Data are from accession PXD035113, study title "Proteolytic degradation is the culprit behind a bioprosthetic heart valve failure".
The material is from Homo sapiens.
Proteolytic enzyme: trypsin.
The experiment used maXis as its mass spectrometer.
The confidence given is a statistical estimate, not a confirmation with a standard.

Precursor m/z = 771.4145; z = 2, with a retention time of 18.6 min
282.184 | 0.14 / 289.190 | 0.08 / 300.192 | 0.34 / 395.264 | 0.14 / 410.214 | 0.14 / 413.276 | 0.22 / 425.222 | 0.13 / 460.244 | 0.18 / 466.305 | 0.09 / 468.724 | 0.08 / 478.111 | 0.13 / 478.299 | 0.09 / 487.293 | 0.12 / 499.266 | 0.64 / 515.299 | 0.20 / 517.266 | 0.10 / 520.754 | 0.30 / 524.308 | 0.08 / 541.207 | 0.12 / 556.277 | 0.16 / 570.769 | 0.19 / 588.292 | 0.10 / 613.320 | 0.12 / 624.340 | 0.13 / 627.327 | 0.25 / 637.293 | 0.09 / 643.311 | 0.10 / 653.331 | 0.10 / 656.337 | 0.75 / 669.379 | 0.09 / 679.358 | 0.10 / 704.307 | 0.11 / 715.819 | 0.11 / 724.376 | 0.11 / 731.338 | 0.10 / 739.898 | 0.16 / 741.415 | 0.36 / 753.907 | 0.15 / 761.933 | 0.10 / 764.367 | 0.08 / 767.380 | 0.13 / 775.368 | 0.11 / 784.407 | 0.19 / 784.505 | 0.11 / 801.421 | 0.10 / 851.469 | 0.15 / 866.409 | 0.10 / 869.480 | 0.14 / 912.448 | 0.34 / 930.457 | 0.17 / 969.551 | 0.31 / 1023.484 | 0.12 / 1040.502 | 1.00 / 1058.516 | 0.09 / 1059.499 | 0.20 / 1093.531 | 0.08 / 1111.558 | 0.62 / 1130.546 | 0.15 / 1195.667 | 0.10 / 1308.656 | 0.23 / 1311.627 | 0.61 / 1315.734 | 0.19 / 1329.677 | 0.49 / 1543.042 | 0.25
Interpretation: VLSLAQEQVGGSPEK
Match probability: 99%
Formula: C66H112N18O24; Share of listed intensity explained: 47%; Backbone bonds with an ion: 9 of 14; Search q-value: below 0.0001
Annotated peaks:
282.184 | 0.14 <b3-H2O> / 289.190 | 0.08 <?> / 300.192 | 0.34 <b3> / 395.264 | 0.14 <b4-H2O> / 410.214 | 0.14 <?> / 413.276 | 0.22 <b4> / 425.222 | 0.13 <?> / 460.244 | 0.18 <y4> / 466.305 | 0.09 <b5-H2O> / 468.724 | 0.08 <?> / 478.111 | 0.13 <?> / 478.299 | 0.09 <?> / 487.293 | 0.12 <?> / 499.266 | 0.64 <?> / 515.299 | 0.20 <?> / 517.266 | 0.10 <y5> / 520.754 | 0.30 <y10-H2O++> / 524.308 | 0.08 <?> / 541.207 | 0.12 <?> / 556.277 | 0.16 <y6-H2O> / 570.769 | 0.19 <?> / 588.292 | 0.10 <?> / 613.320 | 0.12 <y12-NH3++> / 624.340 | 0.13 <?> / 627.327 | 0.25 <?> / 637.293 | 0.09 <?> / 643.311 | 0.10 <?> / 653.331 | 0.10 <?> / 656.337 | 0.75 <y7-NH3> / 669.379 | 0.09 <?> / 679.358 | 0.10 <?> / 704.307 | 0.11 <?> / 715.819 | 0.11 <?> / 724.376 | 0.11 <?> / 731.338 | 0.10 <?> / 739.898 | 0.16 <?> / 741.415 | 0.36 <b7> / 753.907 | 0.15 <?> / 761.933 | 0.10 <?> / 764.367 | 0.08 <?> / 767.380 | 0.13 <?> / 775.368 | 0.11 <?> / 784.407 | 0.19 <?> / 784.505 | 0.11 <?> / 801.421 | 0.10 <y8> / 851.469 | 0.15 <b8-H2O> / 866.409 | 0.10 <?> / 869.480 | 0.14 <b8> / 912.448 | 0.34 <y9-H2O> / 930.457 | 0.17 <y9> / 969.551 | 0.31 <?> / 1023.484 | 0.12 <?> / 1040.502 | 1.00 <y10-H2O> / 1058.516 | 0.09 <y10> / 1059.499 | 0.20 <?> / 1093.531 | 0.08 <?> / 1111.558 | 0.62 <y11-H2O> / 1130.546 | 0.15 <?> / 1195.667 | 0.10 <?> / 1308.656 | 0.23 <?> / 1311.627 | 0.61 <?> / 1315.734 | 0.19 <?> / 1329.677 | 0.49 <y13> / 1543.042 | 0.25 <?>